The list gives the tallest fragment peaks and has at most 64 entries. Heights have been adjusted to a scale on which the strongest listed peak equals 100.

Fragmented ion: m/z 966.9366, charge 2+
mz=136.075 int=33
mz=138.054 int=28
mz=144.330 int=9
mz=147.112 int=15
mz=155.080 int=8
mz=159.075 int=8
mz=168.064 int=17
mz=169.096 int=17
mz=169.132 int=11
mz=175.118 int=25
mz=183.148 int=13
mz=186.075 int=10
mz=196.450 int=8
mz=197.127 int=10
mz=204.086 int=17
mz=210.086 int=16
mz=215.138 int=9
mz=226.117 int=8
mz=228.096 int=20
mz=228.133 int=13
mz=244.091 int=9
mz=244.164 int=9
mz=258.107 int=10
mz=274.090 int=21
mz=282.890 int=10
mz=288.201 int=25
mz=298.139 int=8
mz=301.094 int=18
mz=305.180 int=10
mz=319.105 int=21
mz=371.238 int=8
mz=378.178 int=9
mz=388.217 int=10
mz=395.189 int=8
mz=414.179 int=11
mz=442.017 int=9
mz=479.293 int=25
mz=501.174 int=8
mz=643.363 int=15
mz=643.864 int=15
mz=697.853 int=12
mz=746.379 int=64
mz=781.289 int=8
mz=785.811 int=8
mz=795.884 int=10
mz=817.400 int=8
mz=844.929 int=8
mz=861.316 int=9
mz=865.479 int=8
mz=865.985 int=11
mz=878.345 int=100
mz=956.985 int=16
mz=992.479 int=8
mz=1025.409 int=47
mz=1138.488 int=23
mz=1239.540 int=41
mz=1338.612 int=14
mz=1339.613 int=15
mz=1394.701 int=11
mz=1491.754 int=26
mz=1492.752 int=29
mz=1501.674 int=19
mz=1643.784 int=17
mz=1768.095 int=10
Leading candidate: GC(cam)TIYVTLFPC(cam)NEC(cam)AK - 99%
PTMs: carbamidomethylation on C2, carbamidomethylation on C11 and carbamidomethylation on C14
Precursor mass error: +0.3 ppm
Bond coverage: 10 of 15
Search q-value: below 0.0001
Annotated peaks: 147.11 = y1; 378.18 = y3; 781.29 = y6; 878.35 = y7; 1025.41 = y8; 1138.49 = y9; 1239.54 = y10; 1338.61 = y11; 1501.67 = y12; 319.11 = b3; 861.32 = y7-NH3; 301.09 = b3-H2O; 414.18 = b4-H2O; 501.17 = internal-PC(cam)NE; 136.08 = immonium Y; 1339.61 = y11 iso1

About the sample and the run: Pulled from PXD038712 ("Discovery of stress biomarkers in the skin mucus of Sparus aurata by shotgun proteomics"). Sample organism: Sparus aurata. Gilthead seabream were exposed to mild and more intense levels of different stressors (overcrowding, repeated net-handling, hypoxia) in triplicate tanks, with four fish per tank sampled. Skin mucus proteomes were profiled by shotgun proteomics to find minimally invasive stress biomarkers and stress-related pathway changes. Digestion enzyme: trypsin. Source instrument: Q Exactive.